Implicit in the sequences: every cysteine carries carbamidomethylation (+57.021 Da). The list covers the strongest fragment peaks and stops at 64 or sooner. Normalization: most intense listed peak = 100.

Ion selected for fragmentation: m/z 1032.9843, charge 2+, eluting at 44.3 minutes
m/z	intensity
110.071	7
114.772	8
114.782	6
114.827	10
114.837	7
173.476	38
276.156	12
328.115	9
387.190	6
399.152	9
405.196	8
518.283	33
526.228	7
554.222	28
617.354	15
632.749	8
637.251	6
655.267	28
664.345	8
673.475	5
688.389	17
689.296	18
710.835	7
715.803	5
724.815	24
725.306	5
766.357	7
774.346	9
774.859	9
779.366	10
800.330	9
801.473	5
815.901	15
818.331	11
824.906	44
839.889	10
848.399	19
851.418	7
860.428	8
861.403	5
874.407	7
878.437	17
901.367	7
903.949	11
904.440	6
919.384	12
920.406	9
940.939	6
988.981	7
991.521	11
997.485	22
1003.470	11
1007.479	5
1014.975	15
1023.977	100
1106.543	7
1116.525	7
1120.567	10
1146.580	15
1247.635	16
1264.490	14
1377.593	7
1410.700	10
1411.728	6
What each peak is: y2 at 276.16 | y3 at 405.20 | y4 at 518.28 | y5 at 617.35 | y6 at 688.39 | y7 at 801.47 | y10 at 1146.58 | y11 at 1247.64 | y12 at 1410.70 | y14++ at 824.91 | y15++ at 860.43 | y16++ at 903.95 | b5 at 554.22 | b6 at 655.27 | b7 at 818.33 | b8 at 919.38 | b11 at 1264.49 | b11++ at 632.75 | b12 at 1377.59 | b12++ at 689.30 | b13++ at 724.82 | b14++ at 774.35 | y3-H2O at 387.19 | y14-H2O++ at 815.90 | y15-H2O++ at 851.42 | b3-H2O at 328.12 | b4-H2O at 399.15 | b6-H2O at 637.25 | b7-H2O at 800.33 | b8-H2O at 901.37 | b13-H2O++ at 715.80 | a5 at 526.23 | precursor-H2O++ at 1023.98 | H immonium at 110.07
Candidate: [Acetyl]-SESAHTYTSEEIAVLEEK
P(correct): 99%
Also possible: nothing close
Modified residues: acetylation on the N-terminus
Chemical formula: C88H137N21O36
Calculated monoisotopic mass: 2063.9535 Da
Matched intensity: 64%
Protein match: Ornithine aminotransferase (car2, B6JVS7)
Location: 2-19
Species: Schizosaccharomyces japonicus

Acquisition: Taxon: Schizosaccharomyces japonicus. Sample conditions: material: vegetative cells; genotype: parental strain (untagged); treatment: no bait (parental control); extract: streptavidin enrichment of biotinylated proteins. The peptides come from proteins digested with trypsin. Tandem mass spectra were obtained on Orbitrap Fusion by means of HCD fragmentation.